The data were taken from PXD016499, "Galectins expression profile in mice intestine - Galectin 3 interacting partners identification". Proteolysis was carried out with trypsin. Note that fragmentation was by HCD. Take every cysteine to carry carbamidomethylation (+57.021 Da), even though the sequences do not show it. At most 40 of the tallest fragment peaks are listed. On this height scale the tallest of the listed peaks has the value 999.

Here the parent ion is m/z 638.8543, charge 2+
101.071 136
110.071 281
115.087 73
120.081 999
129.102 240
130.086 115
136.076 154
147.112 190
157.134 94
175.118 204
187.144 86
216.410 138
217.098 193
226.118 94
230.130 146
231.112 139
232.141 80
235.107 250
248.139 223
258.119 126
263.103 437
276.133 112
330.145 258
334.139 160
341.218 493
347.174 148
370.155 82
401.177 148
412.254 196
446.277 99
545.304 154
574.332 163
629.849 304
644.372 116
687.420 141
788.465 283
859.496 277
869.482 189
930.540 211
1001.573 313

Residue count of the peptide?
Residue count: 12.

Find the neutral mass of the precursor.
The neutral mass is 1275.694 Da, from (m/z − 1.00728) × 2.

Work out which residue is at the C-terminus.
It is arginine (R).

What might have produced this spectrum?
#1 QFAAATIQTIGR (very strong)

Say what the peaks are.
{"120.081": "Imm-F", "1001.573": "y10+", "629.849": "p-H2O++", "788.465": "y7+", "859.496": "y8+", "330.145": "b3-NH3+", "248.139": "a2+", "930.540": "y9+", "175.118": "y1+", "574.332": "y5+", "401.177": "b4-NH3+", "347.174": "b3+", "687.420": "y6+", "101.071": "a1+", "258.119": "b2-H2O+", "276.133": "b2+", "446.277": "y4+", "232.141": "y2+"}
Probable second peptide in the scan: FDALTMHVQPQVAAQQK/3 at m/z 638.00, with y1+ 147.112, b2+ 263.103, b3+ 334.139, y5+ 545.304, y6+ 644.372, y8+ 869.482